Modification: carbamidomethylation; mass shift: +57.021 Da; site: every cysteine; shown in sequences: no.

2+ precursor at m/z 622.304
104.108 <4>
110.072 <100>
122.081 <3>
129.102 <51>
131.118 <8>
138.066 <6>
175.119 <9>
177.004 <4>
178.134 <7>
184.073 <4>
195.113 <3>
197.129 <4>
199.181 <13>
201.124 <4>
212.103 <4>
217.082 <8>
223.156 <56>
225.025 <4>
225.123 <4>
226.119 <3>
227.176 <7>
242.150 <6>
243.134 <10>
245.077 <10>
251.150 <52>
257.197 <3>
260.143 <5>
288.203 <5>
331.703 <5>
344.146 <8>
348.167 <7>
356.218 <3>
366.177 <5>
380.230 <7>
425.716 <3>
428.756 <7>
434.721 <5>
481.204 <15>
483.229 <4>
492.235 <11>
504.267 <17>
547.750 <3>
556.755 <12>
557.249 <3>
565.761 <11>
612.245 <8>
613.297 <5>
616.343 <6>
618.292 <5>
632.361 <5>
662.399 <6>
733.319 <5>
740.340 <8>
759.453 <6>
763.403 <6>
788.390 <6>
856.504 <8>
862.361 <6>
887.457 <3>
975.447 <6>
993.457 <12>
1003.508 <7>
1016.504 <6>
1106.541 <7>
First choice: HLDDMKKDEL
Certainty: 0.99
Modified residues: none; Molecular formula: C52H86N14O19S; Explained intensity: 61%; Bonds covered: 9 of 9; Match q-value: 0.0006; Taxon: Macrostomum lignano; Measured neutral mass: 1242.593 Da
What each peak is: y4 at 504.27, y5 at 632.36, y6 at 763.40, y8 at 993.46, y9 at 1106.54, b2 at 251.15, b3 at 366.18, b4 at 481.20, b5 at 612.25, b6 at 740.34, b7^2 at 434.72, b8^2 at 492.24, b9^2 at 556.76, y2-H2O at 243.13, y8-H2O at 975.45, b3-H2O at 348.17, b7-H2O^2 at 425.72, b8-H2O^2 at 483.23, b9-H2O^2 at 547.75, a2 at 223.16, prec-H2O^2 at 613.30, int DE-CO at 217.08, int DE at 245.08, int KK at 257.20, int MK at 260.14, int LDD at 344.15, immonium H at 110.07

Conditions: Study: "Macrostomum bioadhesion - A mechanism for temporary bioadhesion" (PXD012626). Sample: Macrostomum lignano. Footprint, tail tissue or PNA pull-down proteins reduced (DTT), alkylated (iodoacetamide), digested with trypsin, chymotrypsin, V8, LysC or LysN, ZipTip C18 cleanup; nano-HPLC C18 column coupled to Q Exactive. Proteins were digested with trypsin. The peptide ions were fragmented by HCD; the mass spectrometer was Q Exactive.